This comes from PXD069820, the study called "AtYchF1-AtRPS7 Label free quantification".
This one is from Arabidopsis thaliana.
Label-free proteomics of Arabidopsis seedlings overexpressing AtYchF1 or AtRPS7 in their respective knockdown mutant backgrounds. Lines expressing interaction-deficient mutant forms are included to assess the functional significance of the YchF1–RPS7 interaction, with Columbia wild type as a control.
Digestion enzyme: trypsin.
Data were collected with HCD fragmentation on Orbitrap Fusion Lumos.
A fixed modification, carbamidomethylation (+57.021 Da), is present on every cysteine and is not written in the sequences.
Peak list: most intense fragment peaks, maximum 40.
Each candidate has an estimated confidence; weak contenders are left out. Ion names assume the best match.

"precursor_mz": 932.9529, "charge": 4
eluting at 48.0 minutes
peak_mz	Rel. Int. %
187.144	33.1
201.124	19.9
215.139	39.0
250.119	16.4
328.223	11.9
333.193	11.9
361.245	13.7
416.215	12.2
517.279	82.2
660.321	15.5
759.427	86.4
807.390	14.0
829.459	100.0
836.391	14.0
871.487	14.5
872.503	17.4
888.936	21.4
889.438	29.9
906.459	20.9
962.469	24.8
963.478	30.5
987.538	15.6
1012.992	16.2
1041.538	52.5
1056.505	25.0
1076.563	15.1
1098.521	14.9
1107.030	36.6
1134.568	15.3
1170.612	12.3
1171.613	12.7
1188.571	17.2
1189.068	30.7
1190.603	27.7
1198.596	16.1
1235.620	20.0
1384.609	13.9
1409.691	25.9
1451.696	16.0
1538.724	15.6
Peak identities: [(333.193, "y2 +WK"), (517.279, "y4 +PS"), (829.459, "y7 +PSK"), (1041.538, "y9 +PD"), (888.936, "y15++"), (962.469, "y16++ +F"), (1012.992, "y17++ +T"), (1056.505, "y18++ +S"), (1107.030, "y19++ +T"), (1188.571, "y20++ +Y"), (660.321, "b6"), (807.390, "b7 +F"), (906.459, "b8 +V"), (963.478, "b9 +G"), (1076.563, "b10 +L"), (1190.603, "b11 +N"), (1098.521, "y19-NH3++"), (889.438, "b8-NH3"), (1189.068, "y20++ 13C")]
Possible peptides:
  LKDSTDFVGLNYYTSTFSNYNEKPDPSKPSWK	99%
Mods: none
Molecular formula: C170H246N40O55
Mass error: +3.8 ppm
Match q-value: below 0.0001
Taxon: Arabidopsis thaliana
Order not fixed by the main ion series: L1-D6, S18-K23, P24-D25, P26-K28, P29-S30, W31-K32